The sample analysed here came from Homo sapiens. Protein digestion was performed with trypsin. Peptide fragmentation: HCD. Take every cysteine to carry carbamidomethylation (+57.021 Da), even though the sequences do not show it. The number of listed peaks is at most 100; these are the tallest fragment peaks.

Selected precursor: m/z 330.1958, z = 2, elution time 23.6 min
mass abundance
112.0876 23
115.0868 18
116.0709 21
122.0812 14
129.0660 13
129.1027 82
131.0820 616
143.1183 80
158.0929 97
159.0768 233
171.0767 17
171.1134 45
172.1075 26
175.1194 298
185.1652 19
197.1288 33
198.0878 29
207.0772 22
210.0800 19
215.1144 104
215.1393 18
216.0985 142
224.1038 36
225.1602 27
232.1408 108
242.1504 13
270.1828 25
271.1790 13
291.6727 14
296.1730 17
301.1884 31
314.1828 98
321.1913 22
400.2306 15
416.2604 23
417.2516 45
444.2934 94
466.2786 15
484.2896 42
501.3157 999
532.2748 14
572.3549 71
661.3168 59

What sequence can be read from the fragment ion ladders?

In neutral form, the 2+ precursor at m/z 330.1958 has a mass of 658.377 Da.

In the y series, reading runs from the C-terminus and begins at water plus a proton (19.018):
y1 175.1194: +156.1016 = R
y2 232.1408: +57.0214 = G
y4 444.2934: +212.1526 = possibly L/I + V (order not shown)
y5 501.3157: +57.0223 = G
y6 572.3549: +71.0392 = A
From: last y ion; to: whole peptide (MH+); difference: 87.03 = S

b fragments, read from the N-terminus, starting with one proton (1.007):
b2 159.0768: +158.0695 = possibly A + S, or G + T (order not shown)
b3 216.0985: +57.0217 = G

Partial sequence: SAG(212.1526 Da)GR.

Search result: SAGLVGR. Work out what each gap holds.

LV weighs 212.152, for the gap of 212.1526.
Its calculated mass is 658.376 Da, and the precursor gives 658.377.

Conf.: probable
What each peak is:
ion	m/z
y(1)	175.1194
y(2)	232.1408
y(4)	444.2934
y(5)	501.3157
y(6)	572.3549
b(2)	159.0768
b(3)	216.0985
y(1)-NH3	158.0929
y(2)-NH3	215.1144
y(3)-NH3	314.1828
y(5)-NH3	484.2896
b(3)-H2O	198.0878
a(2)	131.0820
parent-H2O 2+	321.1913
int. AG	129.0660
int. GL-CO	143.1183
int. GL	171.1134
int. AGL	242.1504
int. GLV	270.1828
imm R-NH3	112.0876